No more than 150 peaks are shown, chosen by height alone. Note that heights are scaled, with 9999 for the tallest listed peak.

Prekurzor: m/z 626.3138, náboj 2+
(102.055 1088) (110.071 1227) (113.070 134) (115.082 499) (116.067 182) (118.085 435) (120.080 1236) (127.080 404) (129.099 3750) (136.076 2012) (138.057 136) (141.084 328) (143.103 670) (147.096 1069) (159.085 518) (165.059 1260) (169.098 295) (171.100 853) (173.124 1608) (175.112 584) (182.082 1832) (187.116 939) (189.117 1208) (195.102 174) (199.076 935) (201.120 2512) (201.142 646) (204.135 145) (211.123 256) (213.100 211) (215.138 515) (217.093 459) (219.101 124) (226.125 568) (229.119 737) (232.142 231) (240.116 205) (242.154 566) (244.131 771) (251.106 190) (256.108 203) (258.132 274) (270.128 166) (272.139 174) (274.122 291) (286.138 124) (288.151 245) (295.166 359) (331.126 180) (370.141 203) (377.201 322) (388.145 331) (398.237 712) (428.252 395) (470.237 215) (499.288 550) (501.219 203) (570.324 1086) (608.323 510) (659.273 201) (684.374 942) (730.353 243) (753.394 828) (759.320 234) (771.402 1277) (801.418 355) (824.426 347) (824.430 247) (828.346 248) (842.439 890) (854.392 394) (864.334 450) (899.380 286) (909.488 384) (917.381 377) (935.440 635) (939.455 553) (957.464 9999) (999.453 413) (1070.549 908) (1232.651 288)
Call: KGIEAAGGSADIY (prob. 0.99)
Modifications: none; Monoisotopic mass: 1250.6143 Da; Intensity explained: 41%; Observed mass: 1250.613 Da; Cleavage: one end was not made by the enzyme; Residues whose order the peaks leave open: K1-E4
Fragment assignments:
182.082,y(1)
295.166,y(2)
428.252,b(4)
499.288,b(5)
570.324,b(6)
684.374,b(8)
771.402,b(9)
842.439,b(10)
957.464,b(11)
1070.549,b(12)
169.098,b(2)-NH3
753.394,b(9)-H2O
377.201,b(9)-H2O++
824.426,b(10)-H2O
939.455,b(11)-H2O
470.237,b(11)-H2O++
331.126,internal-GSAD
102.055,Imm-E
136.076,Imm-Y

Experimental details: Digested with trypsin.